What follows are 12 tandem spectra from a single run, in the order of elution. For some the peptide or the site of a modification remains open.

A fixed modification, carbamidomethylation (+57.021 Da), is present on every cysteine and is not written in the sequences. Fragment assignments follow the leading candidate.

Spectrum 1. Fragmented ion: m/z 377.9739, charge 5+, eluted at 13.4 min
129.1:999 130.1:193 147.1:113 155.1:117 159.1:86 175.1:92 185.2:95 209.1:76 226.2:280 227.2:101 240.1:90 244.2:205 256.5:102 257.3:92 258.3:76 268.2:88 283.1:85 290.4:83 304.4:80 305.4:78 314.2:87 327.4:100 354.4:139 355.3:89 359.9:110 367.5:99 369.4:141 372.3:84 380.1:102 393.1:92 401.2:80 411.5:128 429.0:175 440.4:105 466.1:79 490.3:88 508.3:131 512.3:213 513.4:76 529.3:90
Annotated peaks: none made
Candidates: no confident match
Precursor neutral mass: 1884.833 Da

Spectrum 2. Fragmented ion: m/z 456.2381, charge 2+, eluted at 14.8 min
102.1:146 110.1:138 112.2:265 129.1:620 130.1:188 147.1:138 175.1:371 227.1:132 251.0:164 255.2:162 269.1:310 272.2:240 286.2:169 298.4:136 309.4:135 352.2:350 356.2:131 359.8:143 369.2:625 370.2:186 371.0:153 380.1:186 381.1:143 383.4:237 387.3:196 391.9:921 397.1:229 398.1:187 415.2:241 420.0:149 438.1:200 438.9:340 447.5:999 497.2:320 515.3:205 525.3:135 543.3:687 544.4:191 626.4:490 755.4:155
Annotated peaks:
175.1  y1
272.2  y2
369.2  y3
497.2  y4
626.4  y5
391.9  y6++
286.2  b2
415.2  b3
543.3  b4
255.2  y2-NH3
269.1  b2-NH3
397.1  b3-H2O
525.3  b4-H2O
102.1  a1
387.3  a3
447.5  p-H2O++
370.2  y3 iso1
544.4  b4 iso1
Candidates:
  EREQPPR: 0.95
Mods: none | Calculated monoisotopic mass: 910.4621 Da | Precursor neutral mass: 910.462 Da

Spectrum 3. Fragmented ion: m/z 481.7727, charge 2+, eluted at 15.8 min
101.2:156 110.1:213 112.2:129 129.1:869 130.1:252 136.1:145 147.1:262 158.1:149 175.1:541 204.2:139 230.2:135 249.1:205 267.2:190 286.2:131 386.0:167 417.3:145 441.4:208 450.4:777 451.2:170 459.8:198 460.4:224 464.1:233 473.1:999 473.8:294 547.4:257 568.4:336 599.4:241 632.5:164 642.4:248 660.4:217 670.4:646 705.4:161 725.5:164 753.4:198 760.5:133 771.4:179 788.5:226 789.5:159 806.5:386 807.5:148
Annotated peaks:
175.1  y1
705.4  y6
806.5  y7
547.4  b5
660.4  b6
788.5  b7
158.1  y1-NH3
286.2  y2-NH3
642.4  b6-H2O
771.4  b7-NH3
129.1  a1
230.2  a2
632.5  a6
473.1  p-H2O++
807.5  y7 iso1
Candidates:
  RTTSTLQR: 0.90
Mods: none | Calculated monoisotopic mass: 961.5305 Da | Organism: Mus musculus | Precursor neutral mass: 961.531 Da

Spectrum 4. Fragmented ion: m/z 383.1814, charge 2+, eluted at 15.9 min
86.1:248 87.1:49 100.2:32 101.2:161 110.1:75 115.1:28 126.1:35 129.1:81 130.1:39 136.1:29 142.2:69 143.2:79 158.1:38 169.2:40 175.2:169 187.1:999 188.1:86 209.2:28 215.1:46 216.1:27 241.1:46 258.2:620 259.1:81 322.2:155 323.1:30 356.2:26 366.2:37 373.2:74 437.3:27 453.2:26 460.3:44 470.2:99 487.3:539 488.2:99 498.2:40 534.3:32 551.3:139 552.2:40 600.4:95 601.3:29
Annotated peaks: none made
Candidates: not identified
Precursor neutral mass: 764.348 Da

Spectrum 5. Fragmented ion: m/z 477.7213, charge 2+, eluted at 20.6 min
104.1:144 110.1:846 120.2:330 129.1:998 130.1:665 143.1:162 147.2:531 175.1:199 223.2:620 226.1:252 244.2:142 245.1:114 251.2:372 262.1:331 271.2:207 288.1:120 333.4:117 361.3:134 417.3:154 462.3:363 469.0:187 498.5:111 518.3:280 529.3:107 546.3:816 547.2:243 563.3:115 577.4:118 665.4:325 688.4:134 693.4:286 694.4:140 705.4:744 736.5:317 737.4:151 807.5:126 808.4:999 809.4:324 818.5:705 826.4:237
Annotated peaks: none made
Candidates: unidentified
Precursor neutral mass: 953.428 Da

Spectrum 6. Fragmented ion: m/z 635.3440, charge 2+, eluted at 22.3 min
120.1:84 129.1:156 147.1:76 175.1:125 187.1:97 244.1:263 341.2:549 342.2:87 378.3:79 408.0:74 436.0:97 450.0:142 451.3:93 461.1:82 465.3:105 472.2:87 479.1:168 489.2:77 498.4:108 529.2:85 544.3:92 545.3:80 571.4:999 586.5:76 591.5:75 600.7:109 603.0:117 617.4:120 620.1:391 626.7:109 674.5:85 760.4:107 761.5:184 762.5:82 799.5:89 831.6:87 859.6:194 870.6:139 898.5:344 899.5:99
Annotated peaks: none made
Candidates: unknown
Precursor neutral mass: 1268.673 Da

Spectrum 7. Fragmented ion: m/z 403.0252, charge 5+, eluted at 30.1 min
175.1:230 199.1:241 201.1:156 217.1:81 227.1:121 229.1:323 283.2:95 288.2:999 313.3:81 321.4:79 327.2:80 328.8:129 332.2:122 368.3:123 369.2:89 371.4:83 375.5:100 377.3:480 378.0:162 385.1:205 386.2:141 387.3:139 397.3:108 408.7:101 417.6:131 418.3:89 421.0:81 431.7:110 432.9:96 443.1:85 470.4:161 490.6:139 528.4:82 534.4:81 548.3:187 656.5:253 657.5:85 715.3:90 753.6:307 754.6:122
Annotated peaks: none made
Candidates: no confident match
Precursor neutral mass: 2010.090 Da

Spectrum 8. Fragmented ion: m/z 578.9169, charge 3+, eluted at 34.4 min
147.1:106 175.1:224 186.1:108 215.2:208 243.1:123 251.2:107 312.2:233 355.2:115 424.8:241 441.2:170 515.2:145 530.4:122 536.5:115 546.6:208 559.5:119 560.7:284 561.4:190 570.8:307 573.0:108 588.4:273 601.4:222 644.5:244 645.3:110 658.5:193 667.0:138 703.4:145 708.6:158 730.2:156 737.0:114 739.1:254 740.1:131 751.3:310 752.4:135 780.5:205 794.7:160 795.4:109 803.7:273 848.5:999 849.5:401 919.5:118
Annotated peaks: none made
Candidates: none found
Precursor neutral mass: 1733.729 Da

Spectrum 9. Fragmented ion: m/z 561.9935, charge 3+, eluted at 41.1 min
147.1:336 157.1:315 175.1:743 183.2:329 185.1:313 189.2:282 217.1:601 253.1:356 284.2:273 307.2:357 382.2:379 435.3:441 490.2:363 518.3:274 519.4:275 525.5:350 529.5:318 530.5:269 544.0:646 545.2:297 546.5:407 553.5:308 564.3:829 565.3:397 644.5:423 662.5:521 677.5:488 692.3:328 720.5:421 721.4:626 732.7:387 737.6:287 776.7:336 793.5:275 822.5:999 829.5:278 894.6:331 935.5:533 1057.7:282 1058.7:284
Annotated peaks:
147.1  y1
644.5  y6
829.5  y8
382.2  y11+++
677.5  y13++
185.1  b2-H2O
175.1  a2
Candidates:
  TTQPIQSVGKPSSIIK: 0.70
Precursor neutral mass: 1682.959 Da

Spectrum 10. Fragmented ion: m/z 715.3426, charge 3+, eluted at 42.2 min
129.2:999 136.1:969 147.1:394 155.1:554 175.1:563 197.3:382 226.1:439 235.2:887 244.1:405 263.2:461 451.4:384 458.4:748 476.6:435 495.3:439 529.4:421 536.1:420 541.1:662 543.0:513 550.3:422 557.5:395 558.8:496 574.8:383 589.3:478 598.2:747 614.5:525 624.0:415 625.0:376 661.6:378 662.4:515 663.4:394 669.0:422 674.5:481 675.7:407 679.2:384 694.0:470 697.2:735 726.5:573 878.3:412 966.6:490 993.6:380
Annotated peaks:
175.1  y1
662.4  y6
155.1  b2
226.1  b3
669.0  b17-H2O++
Candidates:
  GPAGPPGPPGASGSPGLQGM(+15.99)PGER: 0.30
  CNQCGKAFTQSSHLQIHK: 0.05
Precursor neutral mass: 2143.006 Da

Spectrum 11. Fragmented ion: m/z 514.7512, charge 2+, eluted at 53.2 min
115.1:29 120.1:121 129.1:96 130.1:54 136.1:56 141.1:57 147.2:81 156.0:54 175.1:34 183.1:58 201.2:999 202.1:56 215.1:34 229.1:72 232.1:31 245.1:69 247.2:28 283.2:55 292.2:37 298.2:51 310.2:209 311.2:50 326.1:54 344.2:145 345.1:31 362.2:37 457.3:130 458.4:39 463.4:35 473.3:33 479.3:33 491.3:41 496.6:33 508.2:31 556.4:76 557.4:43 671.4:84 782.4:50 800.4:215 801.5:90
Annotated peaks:
147.2  y1
310.2  y2
457.3  y3
556.4  y4
671.4  y5
800.4  y6
229.1  b2
473.3  b4
129.1  y1-H2O
292.2  y2-H2O
782.4  y6-H2O
201.2  a2
120.1  F immonium
136.1  Y immonium
458.4  y3 iso1
801.5  y6 iso1
Candidates:
  DIEDVFYK: 0.98
Mods: none | Calculated monoisotopic mass: 1027.4862 Da | Organism: Mus musculus | Precursor neutral mass: 1027.488 Da

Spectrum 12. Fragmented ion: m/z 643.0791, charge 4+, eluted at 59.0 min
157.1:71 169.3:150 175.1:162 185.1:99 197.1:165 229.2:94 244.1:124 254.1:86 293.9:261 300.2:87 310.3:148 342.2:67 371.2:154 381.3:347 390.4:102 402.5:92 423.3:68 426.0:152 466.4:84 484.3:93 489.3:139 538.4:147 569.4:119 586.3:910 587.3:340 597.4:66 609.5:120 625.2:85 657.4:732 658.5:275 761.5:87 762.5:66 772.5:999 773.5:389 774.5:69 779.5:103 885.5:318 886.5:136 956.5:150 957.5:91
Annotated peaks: none made
Candidates: not identified
Precursor neutral mass: 2568.287 Da

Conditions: The sample comes from Mus musculus. The study asks how the C-terminal domain of the transcriptional coactivator PGC-1α binds RNA and assembles protein complexes in muscle cells. Recombinant His-tagged PGC-1α CTD was used to pull down interacting proteins from C2C12 myotube nuclear extracts, with or without RNase treatment, against no-bait controls; TMT proteomics was also performed. Protease for the digest: trypsin. Low-resolution MS/MS; allow 0.5 m/z on fragment masses.